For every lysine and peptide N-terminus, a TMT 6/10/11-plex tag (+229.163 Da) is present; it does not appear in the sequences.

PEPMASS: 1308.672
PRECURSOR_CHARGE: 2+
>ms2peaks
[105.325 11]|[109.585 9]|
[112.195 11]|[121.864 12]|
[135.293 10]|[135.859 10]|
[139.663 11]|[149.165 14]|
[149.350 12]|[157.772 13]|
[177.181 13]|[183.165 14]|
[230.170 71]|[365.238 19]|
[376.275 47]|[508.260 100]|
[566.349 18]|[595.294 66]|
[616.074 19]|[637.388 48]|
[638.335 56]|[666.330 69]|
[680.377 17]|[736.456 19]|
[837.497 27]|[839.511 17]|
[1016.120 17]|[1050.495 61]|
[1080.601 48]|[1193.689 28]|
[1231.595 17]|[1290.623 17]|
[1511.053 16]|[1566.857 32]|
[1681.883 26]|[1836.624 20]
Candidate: YDSAPATDGSGTALGWTVAW[+3.9949]K
Confidence: probable, 90%
Modified residues: oxidation to kynurenine on W20
Theoretical neutral mass: 2615.3273 Da
Matched intensity: 72%
Cleavages seen: 12 of 20
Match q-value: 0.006
Protein: Streptavidin (P22629)
Residues: 84-104
Protein's organism: Streptomyces avidinii
Measured neutral mass: 2615.329 Da
Stretches of unproven order: Y1-D2, P5-T7, G9-A13, G15-W16
Matched peaks:
376.28: y1
566.35: y2
637.39: y3
736.46: y4
837.50: y5
1080.60: y7
1193.69: y8
1566.86: y13
1681.88: y14
508.26: b2
595.29: b3
666.33: b4
1050.50: b8
365.24: a1
638.34: a4
230.17: tag ion

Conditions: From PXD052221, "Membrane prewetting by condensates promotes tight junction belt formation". The sample was prepared from Canis lupus familiaris. Sample conditions: strain: MDCK-II. Digested with trypsin. The experiment used Orbitrap Fusion Lumos as its mass spectrometer.